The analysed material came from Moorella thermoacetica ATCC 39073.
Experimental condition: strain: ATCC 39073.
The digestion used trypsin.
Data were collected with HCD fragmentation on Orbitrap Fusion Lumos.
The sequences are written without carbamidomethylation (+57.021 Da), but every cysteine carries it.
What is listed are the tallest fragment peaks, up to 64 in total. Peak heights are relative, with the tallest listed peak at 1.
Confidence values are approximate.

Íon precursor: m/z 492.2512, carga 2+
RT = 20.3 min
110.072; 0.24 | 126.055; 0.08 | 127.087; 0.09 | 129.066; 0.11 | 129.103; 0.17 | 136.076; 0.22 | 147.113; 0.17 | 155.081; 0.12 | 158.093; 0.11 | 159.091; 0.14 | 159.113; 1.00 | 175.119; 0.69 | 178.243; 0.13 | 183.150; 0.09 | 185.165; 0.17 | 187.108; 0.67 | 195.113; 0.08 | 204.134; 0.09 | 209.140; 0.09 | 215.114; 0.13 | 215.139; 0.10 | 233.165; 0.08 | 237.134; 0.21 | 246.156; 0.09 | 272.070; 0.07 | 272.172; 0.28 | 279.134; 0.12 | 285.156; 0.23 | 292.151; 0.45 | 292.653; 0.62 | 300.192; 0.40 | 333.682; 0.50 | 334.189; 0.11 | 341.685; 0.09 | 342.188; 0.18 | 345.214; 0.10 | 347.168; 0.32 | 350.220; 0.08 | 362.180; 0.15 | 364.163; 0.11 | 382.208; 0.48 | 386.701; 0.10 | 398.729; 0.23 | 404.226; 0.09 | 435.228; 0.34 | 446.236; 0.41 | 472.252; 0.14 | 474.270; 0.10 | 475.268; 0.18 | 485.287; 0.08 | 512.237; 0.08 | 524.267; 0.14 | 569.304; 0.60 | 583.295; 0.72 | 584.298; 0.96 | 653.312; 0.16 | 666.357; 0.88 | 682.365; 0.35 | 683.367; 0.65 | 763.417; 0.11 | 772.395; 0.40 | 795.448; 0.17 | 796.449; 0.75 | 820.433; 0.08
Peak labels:
mz,ion
175.12,y1
246.16,y2
472.25,y4
569.30,y5
285.16,y5 2+
666.36,y6
333.68,y6 2+
763.42,y7
382.21,y7 2+
820.43,y8
158.09,y1-NH3
136.08,imm. Y
Proposed sequence: YGPPPPEAR
Conf.: near certain
Chemical formula: C45H66N12O13
Calculated monoisotopic mass: 982.4872 Da
Mass error: +0.6 ppm
Bond coverage: 7 of 8
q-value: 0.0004
Observed mass: 982.488 Da
Residues the ladder does not order: P6-E7
Probably co-isolated: SVLVHVGDR [z=2] - b2 187.11, b3 300.19, y3 347.17, y4 446.24, y5 583.30, y6 682.37, y7 795.45